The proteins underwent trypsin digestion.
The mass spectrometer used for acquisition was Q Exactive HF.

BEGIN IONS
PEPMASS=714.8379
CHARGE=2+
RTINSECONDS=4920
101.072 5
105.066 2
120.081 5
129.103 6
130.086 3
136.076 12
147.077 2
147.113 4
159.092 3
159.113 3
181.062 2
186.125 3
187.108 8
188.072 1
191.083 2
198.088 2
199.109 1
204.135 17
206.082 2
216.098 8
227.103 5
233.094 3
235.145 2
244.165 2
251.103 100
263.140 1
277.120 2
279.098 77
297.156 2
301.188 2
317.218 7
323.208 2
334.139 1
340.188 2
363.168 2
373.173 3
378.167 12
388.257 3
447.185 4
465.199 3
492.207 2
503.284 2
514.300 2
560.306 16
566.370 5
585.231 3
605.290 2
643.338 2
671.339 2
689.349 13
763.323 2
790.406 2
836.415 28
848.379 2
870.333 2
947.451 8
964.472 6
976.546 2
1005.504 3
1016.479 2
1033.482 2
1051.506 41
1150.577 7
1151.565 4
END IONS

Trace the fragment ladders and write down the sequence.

Precursor record: m/z 714.8379 | charge 2+ | neutral mass 1427.661 Da.

y ions: C-terminus first, starting mass water plus a proton (19.018):
y1 147.113: +128.095 = K
y2 204.135: +57.022 = G
y3 317.218: +113.083 = L/I
y4 388.257: +71.039 = A
y5 503.284: +115.027 = perhaps D
y6 560.306: +57.022 = G
y7 689.349: +129.043 = E
y8 836.415: +147.066 = F
y9 964.472: +128.057 = Q
y10 1051.506: +87.034 = S
y11 1150.577: +99.071 = V
Spacing between the final y ion and MH+: 278.09 = possibly D + Y, or F + M, or M + M(+15.99) (order not shown)

b ions read from the N-terminal end; the starting point is a proton (1.007):
b2 279.098: +278.091 = possibly D + Y, or F + M, or M + M(+15.99) (order not shown)
b3 378.167: +99.069 = V
b4 465.199: +87.032 = S

Sequence with mass gaps: {278.091}VSQFEG{115.027}ALGK. L stands for leucine or isoleucine, which have the same mass.

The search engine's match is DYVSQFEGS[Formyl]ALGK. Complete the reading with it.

DY accounts for the 278.091 gap (calc. 278.090).
S[Formyl] accounts for the 115.027 gap (calc. 115.027).
Calculated mass 1427.657 Da; observed 1427.661 Da.

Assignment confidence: 0.90
Ion assignments: 101.072: immonium Q, 120.081: immonium F, 129.103: y1-H2O, 130.086: y1-NH3, 136.076: immonium Y, 147.113: y1, 186.125: y2-H2O, 187.108: y2-NH3, 198.088: SQ-H2O internal, 204.135: y2, 216.098: SQ internal, 235.145: YV-CO internal, 251.103: a2, 263.140: YV internal, 277.120: FE internal, 279.098: b2, 317.218: y3, 334.139: FEG internal, 363.168: SQF internal, 378.167: b3, 388.257: y4, 447.185: b4-H2O, 465.199: b4, 492.207: SQFE internal, 503.284: y5, 560.306: y6, 671.339: y7-H2O, 689.349: y7, 836.415: y8, 947.451: y9-NH3, 964.472: y9, 1051.506: y10, 1150.577: y11